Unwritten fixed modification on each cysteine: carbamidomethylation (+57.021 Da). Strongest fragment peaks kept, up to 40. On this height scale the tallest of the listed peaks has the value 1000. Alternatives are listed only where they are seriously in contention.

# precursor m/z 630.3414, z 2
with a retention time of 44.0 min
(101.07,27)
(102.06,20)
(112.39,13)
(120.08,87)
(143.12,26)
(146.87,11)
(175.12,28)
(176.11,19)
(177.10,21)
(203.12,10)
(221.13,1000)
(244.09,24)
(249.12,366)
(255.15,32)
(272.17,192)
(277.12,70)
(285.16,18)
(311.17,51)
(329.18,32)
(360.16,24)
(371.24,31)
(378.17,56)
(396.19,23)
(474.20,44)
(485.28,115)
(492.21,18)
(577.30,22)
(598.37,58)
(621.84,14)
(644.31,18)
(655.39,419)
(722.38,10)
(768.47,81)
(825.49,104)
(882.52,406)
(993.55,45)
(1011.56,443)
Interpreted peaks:
175.12 y1+
272.17 y2+
371.24 y3+
485.28 y4+
598.37 y5+
655.39 y6+
768.47 y7+
825.49 y8+
882.52 y9+
1011.56 y10+
249.12 b2+
378.17 b3+
492.21 b5+
255.15 y2-NH3+
993.55 y10-H2O+
360.16 b3-H2O+
474.20 b5-H2O+
644.31 b7-H2O+
221.13 a2+
244.09 internal-EGG
277.12 internal-FE
285.16 internal-GIN
311.17 internal-NVP
102.06 immonium E
120.08 immonium F
Potential peptides:
#1 TFEGGIGINVPR (0.99)
Elemental formula: C56H90N16O17
Calculated mass: 1258.6670 Da
Share of listed intensity explained: 94%
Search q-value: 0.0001
Residues whose order the peaks leave open: T1-F2

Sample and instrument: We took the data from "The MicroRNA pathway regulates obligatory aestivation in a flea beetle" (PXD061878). Taxon: Psylliodes chrysocephalus. Whole bodies of four females pooled, urea/thiourea extraction, chloroform/methanol precipitation, trypsin digestion in RapiGest, C18 StageTip cleanup; nano-LC reversed phase on Q Exactive HF, data-dependent top-10 HCD, label-free quantification in MaxQuant. Conditions of this sample: material: whole body, adult females (pool of 4). Cleavage enzyme: trypsin. Acquired with HCD fragmentation.